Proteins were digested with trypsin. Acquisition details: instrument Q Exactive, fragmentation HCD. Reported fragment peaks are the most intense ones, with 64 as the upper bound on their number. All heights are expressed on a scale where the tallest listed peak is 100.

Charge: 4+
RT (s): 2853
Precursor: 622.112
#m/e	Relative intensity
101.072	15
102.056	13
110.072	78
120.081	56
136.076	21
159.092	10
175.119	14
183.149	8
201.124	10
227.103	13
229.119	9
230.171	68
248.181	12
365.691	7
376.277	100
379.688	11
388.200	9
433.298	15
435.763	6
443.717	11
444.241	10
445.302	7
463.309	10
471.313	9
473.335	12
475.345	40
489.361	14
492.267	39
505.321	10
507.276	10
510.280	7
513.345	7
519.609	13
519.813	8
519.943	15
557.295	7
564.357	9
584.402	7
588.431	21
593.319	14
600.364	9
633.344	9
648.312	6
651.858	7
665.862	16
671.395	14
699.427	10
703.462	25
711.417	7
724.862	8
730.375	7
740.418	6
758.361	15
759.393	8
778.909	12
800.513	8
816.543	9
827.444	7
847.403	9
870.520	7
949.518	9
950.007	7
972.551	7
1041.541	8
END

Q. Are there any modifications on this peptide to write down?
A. Yes, the peptide is modified: a TMT 6/10/11-plex tag on the N-terminus, a TMT 6/10/11-plex tag on K7, deamidation on N12 and a TMT 6/10/11-plex tag on K15.

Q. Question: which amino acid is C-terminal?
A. K, that is, lysine.

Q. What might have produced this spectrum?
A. [TMT6plex]-FDEHQSK[TMT6plex]PEILN[Deamidated]LVK[TMT6plex]
Posterior probability: 99%

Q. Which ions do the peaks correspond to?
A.
101.072 immonium Q
102.056 immonium E
110.072 immonium H
120.081 immonium F
201.124 internal LN[Deamidated]-CO
227.103 internal PE
229.119 internal LN[Deamidated]
230.171 tag ion
376.277 y1
379.688 b4(2+)
443.717 b5(2+)
444.241 b7(3+)
445.302 internal SK[TMT6plex]
475.345 y2
492.267 b2
519.609 b9(3+)
519.943 b9(3+) M+1
588.431 y3
593.319 a3
633.344 b12(3+)
665.862 b7(2+)
671.395 internal SK[TMT6plex]PE
703.462 y4
730.375 a4
758.361 b4
778.909 b9(2+)
800.513 y10(2+)
816.543 y5
949.518 b12(2+)